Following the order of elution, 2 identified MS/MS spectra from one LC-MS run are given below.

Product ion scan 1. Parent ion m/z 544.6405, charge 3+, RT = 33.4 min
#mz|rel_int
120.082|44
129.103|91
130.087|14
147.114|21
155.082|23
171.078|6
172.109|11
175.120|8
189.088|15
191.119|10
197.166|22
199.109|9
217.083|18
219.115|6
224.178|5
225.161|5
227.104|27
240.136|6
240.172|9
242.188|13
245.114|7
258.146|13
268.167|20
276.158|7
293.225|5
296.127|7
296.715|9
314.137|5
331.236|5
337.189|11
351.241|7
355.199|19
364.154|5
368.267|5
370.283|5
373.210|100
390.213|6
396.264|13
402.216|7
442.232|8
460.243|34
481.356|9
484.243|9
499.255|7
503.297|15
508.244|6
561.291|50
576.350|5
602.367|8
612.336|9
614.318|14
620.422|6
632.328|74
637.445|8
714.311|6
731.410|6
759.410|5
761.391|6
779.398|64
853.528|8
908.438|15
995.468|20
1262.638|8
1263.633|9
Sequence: KIKPGISEFATSPEK, probability 0.99
Mass error: +4.1 ppm; Cleavages seen: 11 of 14; Stretches of unproven order: K1-I2, P4-I6
Identified fragments: 147.114 is y_1, 276.158 is y_2, 373.210 is y_3, 460.243 is y_4, 561.291 is y_5, 632.328 is y_6, 779.398 is y_7, 908.438 is y_8, 995.468 is y_9, 1262.638 is y_12, 242.188 is b_2, 370.283 is b_3, 637.445 is b_6, 129.103 is y_1-H2O, 130.087 is y_1-NH3, 258.146 is y_2-H2O, 355.199 is y_3-H2O, 442.232 is y_4-H2O, 614.318 is y_6-H2O, 761.391 is y_7-H2O, 224.178 is b_2-H2O, 225.161 is b_2-NH3, 620.422 is b_6-NH3, 155.082 is PG internal, 171.078 is TS-H2O internal, 189.088 is TS internal, 191.119 is FA-CO internal, 199.109 is PE-CO internal, 217.083 is SE internal, 219.115 is FA internal, 227.104 is PE internal, 268.167 is PGI internal, 296.127 is SPE-H2O internal, 314.137 is SPE internal, 364.154 is SEF internal, 396.264 is IKPG internal, 484.243 is PGISE internal, 120.082 is imm. F, 1263.633 is y_12 M+1

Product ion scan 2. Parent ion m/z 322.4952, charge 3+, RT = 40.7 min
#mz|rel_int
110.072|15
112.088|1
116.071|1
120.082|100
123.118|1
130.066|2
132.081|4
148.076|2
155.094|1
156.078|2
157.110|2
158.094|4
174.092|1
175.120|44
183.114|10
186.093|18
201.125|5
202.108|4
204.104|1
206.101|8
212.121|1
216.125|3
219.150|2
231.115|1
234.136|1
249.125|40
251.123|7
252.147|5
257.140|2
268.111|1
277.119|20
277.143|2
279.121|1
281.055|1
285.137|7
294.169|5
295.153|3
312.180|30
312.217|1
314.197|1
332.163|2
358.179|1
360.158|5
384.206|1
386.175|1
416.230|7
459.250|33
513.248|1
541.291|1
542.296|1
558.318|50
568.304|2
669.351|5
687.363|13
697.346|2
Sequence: MFEVFHR, probability 0.99
Mass error: +5.0 ppm; Cleavages seen: 5 of 6; Stretches of unproven order: M1-F2
Identified fragments: 175.120 is y_1, 312.180 is y_2, 459.250 is y_3, 558.318 is y_4, 687.363 is y_5, 279.121 is b_2, 157.110 is y_1-H2O, 158.094 is y_1-NH3, 294.169 is y_2-H2O, 295.153 is y_2-NH3, 541.291 is y_4-NH3, 669.351 is y_5-H2O, 251.123 is a_2, 249.125 is FE-CO internal, 257.140 is FH-CO internal, 277.119 is FE internal, 285.137 is FH internal, 384.206 is VFH internal, 513.248 is EVFH internal, 110.072 is imm. H, 112.088 is imm. R-NH3, 120.082 is imm. F

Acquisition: Taxonomy: Homo sapiens. Fragmentation type: HCD.